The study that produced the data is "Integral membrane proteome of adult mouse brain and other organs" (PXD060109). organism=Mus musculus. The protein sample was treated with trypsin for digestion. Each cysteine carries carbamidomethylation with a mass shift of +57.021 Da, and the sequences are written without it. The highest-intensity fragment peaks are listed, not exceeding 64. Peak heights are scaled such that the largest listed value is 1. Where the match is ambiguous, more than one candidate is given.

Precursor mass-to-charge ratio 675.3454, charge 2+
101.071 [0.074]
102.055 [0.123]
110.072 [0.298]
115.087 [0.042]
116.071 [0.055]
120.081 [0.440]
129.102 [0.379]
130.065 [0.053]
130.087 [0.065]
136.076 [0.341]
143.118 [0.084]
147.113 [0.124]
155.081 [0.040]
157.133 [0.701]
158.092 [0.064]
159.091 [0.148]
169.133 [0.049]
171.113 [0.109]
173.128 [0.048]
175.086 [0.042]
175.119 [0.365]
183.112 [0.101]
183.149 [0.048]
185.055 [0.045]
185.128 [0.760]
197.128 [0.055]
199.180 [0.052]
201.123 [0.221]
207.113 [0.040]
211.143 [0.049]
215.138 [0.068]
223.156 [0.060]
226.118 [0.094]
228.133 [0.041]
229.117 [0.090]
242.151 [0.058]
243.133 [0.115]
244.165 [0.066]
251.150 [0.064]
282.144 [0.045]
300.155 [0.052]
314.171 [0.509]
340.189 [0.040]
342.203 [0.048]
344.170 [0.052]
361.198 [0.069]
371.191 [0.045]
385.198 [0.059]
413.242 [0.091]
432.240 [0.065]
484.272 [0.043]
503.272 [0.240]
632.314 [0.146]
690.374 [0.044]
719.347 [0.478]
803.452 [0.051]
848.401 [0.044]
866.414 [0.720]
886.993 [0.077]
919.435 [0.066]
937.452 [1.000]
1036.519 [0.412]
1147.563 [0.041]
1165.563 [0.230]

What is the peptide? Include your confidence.
ALEVAFSEAAWR
ID confidence: 0.99
Could also be: none found

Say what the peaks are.
imm(E) at 102.055; imm(F) at 120.081; internal VA-CO at 143.118; a2 at 157.133; y1-NH3 at 158.092; imm(W) at 159.091; internal VA at 171.113; y1 at 175.119; b2 at 185.128; internal EV-CO at 201.123; internal LE-CO at 215.138; internal EV at 229.117; internal LE at 243.133; internal EVA-H2O at 282.144; internal EVA at 300.155; b3 at 314.171; internal LEV at 342.203; y2-NH3 at 344.170; y2 at 361.198; b4 at 413.242; y3 at 432.240; b5 at 484.272; y4 at 503.272; y5 at 632.314; y6 at 719.347; y7-H2O at 848.401; y7 at 866.414; y8-H2O at 919.435; y8 at 937.452; y9 at 1036.519; y10 at 1165.563

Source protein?
Peroxisomal ATPase PEX1 (Pex1, Q5BL07), residues 644 to 655.

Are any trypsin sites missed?
Missed sites: 0.

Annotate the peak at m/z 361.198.
m/z 361.198 = y2; the last 2 residues (WR), charge 1+.

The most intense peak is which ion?
The m/z 937.452 peak is y8, meaning the last 8 residues (AFSEAAWR), charge 1+.